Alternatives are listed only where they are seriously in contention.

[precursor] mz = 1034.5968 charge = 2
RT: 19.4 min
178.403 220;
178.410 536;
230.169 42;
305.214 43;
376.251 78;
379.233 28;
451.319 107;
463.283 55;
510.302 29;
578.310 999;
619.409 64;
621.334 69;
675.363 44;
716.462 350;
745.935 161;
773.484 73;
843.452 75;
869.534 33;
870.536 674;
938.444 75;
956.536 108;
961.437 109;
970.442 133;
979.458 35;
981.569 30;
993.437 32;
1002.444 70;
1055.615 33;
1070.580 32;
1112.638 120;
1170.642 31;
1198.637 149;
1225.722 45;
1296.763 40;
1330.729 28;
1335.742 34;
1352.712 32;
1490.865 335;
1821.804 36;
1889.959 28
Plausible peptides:
1. [+304.2071]-ASDPPAIGGQPGPPAK[+304.2071] 0.90
PTMs: a TMTpro tag on the N-terminus and a TMTpro tag on K16
Theoretical neutral mass: 2067.1610 Da
Mass error: +8.7 ppm
Bonds covered: 14 of 15
Observed mass: 2067.179 Da
Order not shown by the fragments: P14-A15
Explained peaks: 578.310 = b3, 870.536 = y6, 716.462 = y4, 1490.865 = y13, 745.935 = y13^2, 1198.637 = b10, 1112.638 = y9, 956.536 = b7, 451.319 = y1, 376.251 = b1, 843.452 = b6, 773.484 = y5, 619.409 = y3, 463.283 = b2, 1225.722 = y10, 675.363 = b4, 305.214 = whole tag, 1296.763 = y11, 1055.615 = y8, 1070.580 = b9, 1352.712 = b12, 1170.642 = a10, 981.569 = y7-17, 379.233 = internal-PPAI

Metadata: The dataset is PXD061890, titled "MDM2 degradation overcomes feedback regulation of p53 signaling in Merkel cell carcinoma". Origin (species): Homo sapiens. Digested with trypsin. Fragmentation: HCD; instrument: Orbitrap Fusion Lumos.